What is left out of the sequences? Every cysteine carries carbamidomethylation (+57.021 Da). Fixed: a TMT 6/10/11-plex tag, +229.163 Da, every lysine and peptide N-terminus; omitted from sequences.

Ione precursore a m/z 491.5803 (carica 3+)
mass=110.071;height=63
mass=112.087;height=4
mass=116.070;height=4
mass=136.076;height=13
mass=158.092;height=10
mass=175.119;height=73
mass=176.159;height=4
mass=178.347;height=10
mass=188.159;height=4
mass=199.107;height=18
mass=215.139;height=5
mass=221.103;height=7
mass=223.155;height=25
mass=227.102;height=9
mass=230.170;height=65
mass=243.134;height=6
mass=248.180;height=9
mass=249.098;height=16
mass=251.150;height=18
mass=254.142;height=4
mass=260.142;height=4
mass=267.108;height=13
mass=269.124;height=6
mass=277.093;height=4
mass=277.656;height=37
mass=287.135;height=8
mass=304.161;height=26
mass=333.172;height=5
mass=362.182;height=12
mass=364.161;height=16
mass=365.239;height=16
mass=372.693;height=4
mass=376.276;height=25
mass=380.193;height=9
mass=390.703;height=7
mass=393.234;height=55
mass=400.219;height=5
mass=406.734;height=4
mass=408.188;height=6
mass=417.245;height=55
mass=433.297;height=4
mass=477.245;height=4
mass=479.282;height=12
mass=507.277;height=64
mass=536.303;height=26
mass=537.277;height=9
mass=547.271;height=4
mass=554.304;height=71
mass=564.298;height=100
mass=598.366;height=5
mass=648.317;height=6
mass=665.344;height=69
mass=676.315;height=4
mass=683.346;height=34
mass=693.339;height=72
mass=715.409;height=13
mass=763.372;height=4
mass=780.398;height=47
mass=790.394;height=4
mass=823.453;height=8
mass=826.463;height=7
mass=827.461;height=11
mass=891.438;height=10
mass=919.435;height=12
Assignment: YNGEPEHIER
Posterior probability: 99%
Mass error: -4.6 ppm | Share of listed intensity explained: 88% | Backbone bonds with an ion: 9 of 9 | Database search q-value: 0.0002 | Organism: Homo sapiens | Residues the ladder does not order: none
Ions assigned: 110.071 immonium H, 112.087 immonium R-NH3, 136.076 immonium Y, 158.092 y1-NH3, 175.119 y1, 199.107 int. EP-CO, 215.139 int. IE-CO, 223.155 int. HI-CO, 227.102 int. EP, 230.170 intact tag, 243.134 int. IE, 249.098 int. EH-H2O, 251.150 int. HI, 267.108 int. EH, 277.656 y4 2+, 287.135 y2-NH3, 304.161 y2, 333.172 y5-H2O 2+, 362.182 int. EHI-H2O, 364.161 int. PEH, 365.239 a1, 380.193 int. EHI, 390.703 y6 2+, 393.234 b1, 400.219 y3-NH3, 417.245 y3, 477.245 int. PEHI, 479.282 a2, 507.277 b2, 536.303 a3, 537.277 y4-NH3, 547.271 b3-NH3, 554.304 y4, 564.298 b3, 665.344 a4, 676.315 b4-NH3, 683.346 y5, 693.339 b4, 763.372 y6-NH3, 780.398 y6, 790.394 b5, 891.438 y7-H2O, 919.435 b6

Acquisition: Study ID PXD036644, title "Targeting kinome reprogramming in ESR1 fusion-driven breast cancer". The study covers Homo sapiens and Mus musculus. Sample conditions: material: patient-derived xenograft tumor; clinical group: ER-positive breast cancer; fraction: 05. Peptides were generated by digestion with trypsin. Spectra were acquired by HCD fragmentation; the instrument was LTQ Orbitrap.